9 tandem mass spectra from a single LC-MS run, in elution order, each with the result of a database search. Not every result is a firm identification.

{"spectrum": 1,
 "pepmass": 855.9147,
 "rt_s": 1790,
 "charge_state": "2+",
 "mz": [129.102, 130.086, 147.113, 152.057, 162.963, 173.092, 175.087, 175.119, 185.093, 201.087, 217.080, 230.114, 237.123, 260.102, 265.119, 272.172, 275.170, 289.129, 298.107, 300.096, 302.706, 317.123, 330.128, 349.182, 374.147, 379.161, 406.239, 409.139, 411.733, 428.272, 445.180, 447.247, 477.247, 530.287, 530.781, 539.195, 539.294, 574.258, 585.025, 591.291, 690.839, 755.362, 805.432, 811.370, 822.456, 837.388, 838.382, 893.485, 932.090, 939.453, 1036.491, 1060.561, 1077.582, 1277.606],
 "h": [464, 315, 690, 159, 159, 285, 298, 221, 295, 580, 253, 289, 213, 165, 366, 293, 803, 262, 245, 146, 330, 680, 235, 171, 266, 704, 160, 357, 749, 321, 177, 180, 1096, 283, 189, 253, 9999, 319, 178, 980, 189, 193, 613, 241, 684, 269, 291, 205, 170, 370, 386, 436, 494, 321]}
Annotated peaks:
y1: 175.12
y2: 272.17
y3: 428.27
y7: 822.46
y8: 893.49
y8(2+): 447.25
y10: 1077.58
y10(2+): 539.29
y13(2+): 690.84
y14(2+): 755.36
b2: 201.09
b3: 330.13
y7-NH3: 805.43
y10-NH3: 1060.56
y10-H2O(2+): 530.29
y10-NH3(2+): 530.78
y15-NH3(2+): 811.37
a2: 173.09
internal PS: 185.09
Candidate: AEETSDPSAPPAERPR selected as M+1 [firm]
Modifications: none
Protein's organism: Caenorhabditis elegans

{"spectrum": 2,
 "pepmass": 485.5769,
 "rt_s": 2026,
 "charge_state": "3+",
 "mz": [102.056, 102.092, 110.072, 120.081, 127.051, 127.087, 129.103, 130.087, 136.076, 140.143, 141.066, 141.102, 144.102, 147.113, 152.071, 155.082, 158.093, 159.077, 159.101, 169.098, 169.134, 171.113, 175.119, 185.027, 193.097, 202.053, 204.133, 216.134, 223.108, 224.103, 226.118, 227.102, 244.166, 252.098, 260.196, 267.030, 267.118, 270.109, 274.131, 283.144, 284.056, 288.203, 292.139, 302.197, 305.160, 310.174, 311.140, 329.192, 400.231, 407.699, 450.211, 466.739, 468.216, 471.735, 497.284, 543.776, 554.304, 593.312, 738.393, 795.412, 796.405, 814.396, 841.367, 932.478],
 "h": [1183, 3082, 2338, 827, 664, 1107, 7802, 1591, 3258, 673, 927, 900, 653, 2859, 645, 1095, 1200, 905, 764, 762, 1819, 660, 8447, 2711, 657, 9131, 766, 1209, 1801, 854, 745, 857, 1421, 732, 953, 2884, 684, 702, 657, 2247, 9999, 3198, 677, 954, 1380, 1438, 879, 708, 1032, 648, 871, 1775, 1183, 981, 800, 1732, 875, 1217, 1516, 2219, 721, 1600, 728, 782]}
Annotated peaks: -
Candidate: unidentified

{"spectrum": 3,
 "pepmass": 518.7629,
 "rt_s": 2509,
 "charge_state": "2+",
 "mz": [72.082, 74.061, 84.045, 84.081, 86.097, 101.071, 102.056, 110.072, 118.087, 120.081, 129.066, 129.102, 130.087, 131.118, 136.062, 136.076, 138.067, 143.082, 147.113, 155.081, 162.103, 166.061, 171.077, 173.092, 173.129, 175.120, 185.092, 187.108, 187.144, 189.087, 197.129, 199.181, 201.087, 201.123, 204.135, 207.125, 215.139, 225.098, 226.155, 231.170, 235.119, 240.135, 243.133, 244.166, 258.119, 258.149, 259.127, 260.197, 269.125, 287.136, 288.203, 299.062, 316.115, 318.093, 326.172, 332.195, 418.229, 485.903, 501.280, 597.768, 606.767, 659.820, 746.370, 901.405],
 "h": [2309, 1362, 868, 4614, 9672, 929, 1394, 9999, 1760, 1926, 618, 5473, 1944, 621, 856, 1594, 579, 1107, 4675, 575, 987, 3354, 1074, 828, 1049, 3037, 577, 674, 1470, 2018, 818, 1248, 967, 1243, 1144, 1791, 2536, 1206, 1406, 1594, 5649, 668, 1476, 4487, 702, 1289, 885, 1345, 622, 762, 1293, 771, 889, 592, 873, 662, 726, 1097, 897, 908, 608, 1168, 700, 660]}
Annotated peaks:
y1: 147.11
y2: 204.14
b2: 201.12
y1-H2O: 129.10
y1-NH3: 130.09
y2-NH3: 187.11
y3-NH3: 258.15
y5-H2O(2+): 235.12
a2: 173.13
immonium V: 72.08
immonium T: 74.06
immonium K-NH3: 84.08
immonium F: 120.08
Candidate: VTFNSPDAGK selected as M+1 [speculative] / TSVDEITSGK [speculative]
More than one sequence is compatible with the scan.

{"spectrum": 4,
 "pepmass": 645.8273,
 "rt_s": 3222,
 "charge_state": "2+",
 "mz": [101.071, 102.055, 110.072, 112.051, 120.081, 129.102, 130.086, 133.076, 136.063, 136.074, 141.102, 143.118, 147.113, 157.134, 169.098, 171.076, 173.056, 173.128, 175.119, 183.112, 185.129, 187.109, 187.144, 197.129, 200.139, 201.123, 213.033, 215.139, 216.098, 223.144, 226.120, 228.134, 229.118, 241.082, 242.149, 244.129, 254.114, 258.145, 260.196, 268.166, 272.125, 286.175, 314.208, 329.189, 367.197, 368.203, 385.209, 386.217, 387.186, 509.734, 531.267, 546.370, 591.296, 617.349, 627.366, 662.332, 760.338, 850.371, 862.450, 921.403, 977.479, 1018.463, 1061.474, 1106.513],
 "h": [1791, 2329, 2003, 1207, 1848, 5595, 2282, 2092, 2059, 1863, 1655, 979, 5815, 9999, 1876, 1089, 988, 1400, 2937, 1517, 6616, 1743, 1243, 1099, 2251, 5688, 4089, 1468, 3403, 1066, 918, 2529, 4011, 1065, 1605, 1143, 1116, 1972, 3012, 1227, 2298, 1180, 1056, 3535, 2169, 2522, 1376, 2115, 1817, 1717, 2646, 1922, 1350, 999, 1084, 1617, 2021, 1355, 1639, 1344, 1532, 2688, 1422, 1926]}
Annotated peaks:
y1: 147.11
y4: 591.30
y5: 662.33
y7: 862.45
y8: 977.48
y9: 1106.51
b2: 185.13
y1-H2O: 129.10
y1-NH3: 130.09
y2-H2O: 258.15
y3-H2O: 387.19
a2: 157.13
a3: 286.18
immonium E: 102.06
Candidate: ALEDSLAK[Carboxymethyl]EEK [fair]

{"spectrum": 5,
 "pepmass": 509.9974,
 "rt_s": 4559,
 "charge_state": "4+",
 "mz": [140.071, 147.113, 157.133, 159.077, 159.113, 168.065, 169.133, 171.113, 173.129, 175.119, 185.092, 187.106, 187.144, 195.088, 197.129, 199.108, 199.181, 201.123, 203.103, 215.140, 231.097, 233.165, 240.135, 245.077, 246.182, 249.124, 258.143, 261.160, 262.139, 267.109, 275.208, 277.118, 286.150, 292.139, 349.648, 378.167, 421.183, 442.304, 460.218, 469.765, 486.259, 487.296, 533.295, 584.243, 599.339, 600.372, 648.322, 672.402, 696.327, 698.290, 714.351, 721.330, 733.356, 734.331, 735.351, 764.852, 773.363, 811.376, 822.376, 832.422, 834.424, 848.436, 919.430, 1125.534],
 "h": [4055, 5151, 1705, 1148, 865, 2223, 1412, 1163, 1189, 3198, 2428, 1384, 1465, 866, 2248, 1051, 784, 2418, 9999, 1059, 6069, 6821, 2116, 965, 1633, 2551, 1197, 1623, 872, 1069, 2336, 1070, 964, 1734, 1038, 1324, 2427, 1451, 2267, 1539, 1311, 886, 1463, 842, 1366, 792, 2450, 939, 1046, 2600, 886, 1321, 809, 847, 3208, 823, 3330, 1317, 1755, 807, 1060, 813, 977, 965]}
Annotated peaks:
y1: 147.11
y2: 275.21
y4: 533.30
y5: 648.32
y6: 735.35
y7: 848.44
y9: 1125.53
y11(2+): 696.33
y13(2+): 773.36
b2: 231.10
b3: 378.17
y4-H2O(2+): 258.14
y13-NH3(2+): 764.85
a2: 203.10
internal PGH: 292.14
internal PGHE: 421.18
internal PGHEY: 584.24
internal PGHEYN: 698.29
Candidate: TEFLPGHEYNLSDEEKK selected as M+1 [firm]
Modifications: none
Protein's organism: Caenorhabditis elegans

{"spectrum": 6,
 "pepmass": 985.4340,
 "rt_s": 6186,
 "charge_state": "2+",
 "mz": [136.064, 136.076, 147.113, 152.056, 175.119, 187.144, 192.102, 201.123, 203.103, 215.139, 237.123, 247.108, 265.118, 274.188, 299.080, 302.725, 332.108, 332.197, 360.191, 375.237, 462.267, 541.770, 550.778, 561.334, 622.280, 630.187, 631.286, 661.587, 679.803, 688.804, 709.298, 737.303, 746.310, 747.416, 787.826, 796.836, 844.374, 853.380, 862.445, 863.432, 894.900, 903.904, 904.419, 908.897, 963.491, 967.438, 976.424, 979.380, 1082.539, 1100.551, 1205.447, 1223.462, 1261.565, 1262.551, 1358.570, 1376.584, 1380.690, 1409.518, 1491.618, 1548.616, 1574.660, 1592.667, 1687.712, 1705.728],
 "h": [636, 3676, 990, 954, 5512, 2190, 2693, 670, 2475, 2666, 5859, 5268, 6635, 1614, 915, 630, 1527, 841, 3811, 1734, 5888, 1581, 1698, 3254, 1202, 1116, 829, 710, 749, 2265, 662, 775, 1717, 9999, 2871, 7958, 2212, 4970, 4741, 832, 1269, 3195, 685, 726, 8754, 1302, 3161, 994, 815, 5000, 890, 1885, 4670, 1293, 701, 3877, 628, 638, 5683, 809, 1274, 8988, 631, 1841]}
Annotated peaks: -
Candidate: unknown

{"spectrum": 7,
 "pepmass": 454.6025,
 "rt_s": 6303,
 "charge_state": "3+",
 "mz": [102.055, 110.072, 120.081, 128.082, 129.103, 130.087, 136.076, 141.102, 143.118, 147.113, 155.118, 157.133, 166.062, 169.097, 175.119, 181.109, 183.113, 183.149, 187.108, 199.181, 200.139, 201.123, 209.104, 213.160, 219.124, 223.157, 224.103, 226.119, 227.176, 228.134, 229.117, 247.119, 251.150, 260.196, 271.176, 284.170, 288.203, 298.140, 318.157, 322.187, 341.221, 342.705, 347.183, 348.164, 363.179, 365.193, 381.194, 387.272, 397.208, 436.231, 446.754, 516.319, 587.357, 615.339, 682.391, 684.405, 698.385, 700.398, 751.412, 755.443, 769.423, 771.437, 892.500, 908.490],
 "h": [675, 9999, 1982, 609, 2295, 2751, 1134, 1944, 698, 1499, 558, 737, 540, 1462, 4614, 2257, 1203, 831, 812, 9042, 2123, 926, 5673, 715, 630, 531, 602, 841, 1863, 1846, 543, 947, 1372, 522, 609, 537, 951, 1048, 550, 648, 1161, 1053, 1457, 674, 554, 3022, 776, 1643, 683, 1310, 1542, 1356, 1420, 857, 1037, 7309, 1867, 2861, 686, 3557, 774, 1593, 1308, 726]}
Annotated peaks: -
Candidate: no reliable match

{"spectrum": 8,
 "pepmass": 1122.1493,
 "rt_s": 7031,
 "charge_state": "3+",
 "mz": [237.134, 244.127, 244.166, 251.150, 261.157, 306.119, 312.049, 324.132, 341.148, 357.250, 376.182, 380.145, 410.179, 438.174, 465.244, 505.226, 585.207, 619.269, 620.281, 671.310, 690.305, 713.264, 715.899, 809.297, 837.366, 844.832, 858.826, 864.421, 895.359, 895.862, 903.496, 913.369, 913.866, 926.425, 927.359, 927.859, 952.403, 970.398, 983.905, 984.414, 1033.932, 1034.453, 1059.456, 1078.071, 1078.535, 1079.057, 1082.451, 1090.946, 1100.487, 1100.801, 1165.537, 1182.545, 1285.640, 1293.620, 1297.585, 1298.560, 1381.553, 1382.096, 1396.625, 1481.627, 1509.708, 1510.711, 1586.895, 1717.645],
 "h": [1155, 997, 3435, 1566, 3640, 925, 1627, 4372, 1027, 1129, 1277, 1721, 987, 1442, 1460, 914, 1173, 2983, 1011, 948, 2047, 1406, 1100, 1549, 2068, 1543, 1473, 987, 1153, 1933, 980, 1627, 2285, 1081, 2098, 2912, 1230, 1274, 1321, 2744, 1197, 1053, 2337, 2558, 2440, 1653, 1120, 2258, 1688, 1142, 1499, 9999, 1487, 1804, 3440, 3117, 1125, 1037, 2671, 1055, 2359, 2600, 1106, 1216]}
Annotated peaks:
y2: 261.16
y3: 376.18
y4: 505.23
y5: 619.27
y6: 690.31
y7: 837.37
y10: 1182.55
y11: 1297.59
y12: 1396.63
y13: 1509.71
b3: 324.13
b4: 438.17
b5: 585.21
b6: 713.26
b14(2+): 809.30
b15(2+): 858.83
b16(2+): 927.36
b17(2+): 983.91
b19(2+): 1090.95
y2-NH3: 244.13
y7-H2O(2+): 410.18
y10-NH3: 1165.54
y15-H2O(2+): 864.42
b3-H2O: 306.12
b19-NH3(2+): 1082.45
internal VH: 237.13
internal HL: 251.15
internal DVHL: 465.24
b16(2+) 13C: 927.86
b17(2+) 13C: 984.41
y13 13C: 1510.71
Candidate: GHENM[Oxidation]QSSTDFHDDVHLVDPTFFANEDNK selected as M+2 [firm]
Modifications: oxidation on M5

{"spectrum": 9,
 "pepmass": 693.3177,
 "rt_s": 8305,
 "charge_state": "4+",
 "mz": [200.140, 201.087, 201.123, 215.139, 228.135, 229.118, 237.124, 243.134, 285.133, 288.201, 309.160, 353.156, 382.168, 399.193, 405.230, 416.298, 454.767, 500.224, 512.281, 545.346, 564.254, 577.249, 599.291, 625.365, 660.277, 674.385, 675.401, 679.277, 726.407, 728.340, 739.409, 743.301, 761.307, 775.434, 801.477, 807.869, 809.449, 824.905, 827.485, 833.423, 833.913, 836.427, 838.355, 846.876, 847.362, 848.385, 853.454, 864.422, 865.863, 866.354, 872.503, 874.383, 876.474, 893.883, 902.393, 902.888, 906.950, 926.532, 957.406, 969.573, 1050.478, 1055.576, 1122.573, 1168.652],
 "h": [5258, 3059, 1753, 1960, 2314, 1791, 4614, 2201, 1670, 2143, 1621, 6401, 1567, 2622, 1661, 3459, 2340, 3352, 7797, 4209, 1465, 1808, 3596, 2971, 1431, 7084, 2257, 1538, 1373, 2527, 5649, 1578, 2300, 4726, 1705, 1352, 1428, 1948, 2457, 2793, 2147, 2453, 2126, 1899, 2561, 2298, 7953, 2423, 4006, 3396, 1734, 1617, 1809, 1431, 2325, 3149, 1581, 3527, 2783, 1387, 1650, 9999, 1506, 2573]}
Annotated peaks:
y3: 416.30
y4: 545.35
y5: 674.39
y6: 775.43
y7: 876.47
y13(2+): 807.87
y21(3+): 848.39
b2: 228.14
b7-H2O: 761.31
b8-H2O: 874.38
a2: 200.14
Candidate: QVYDDGTLYTPEVLDM[Oxidation]TTEELRK, carrying a calcium ion in place of two protons (+37.947 Da) at an undetermined site [speculative] / QVYDDGTLYTP[Oxidation]EVLDMTTEELRK and a calcium ion in place of two protons (+37.947 Da), position not fixed by the fragments [speculative]
The peaks do not settle the modification site.

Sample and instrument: Species in the dataset: Caenorhabditis elegans and Homo sapiens. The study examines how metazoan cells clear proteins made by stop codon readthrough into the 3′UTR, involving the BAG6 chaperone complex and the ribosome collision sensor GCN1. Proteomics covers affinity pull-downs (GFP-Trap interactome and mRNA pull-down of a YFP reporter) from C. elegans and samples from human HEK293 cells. The proteins were cleaved with trypsin. Spectra from Q Exactive HF, fragmentation method HCD.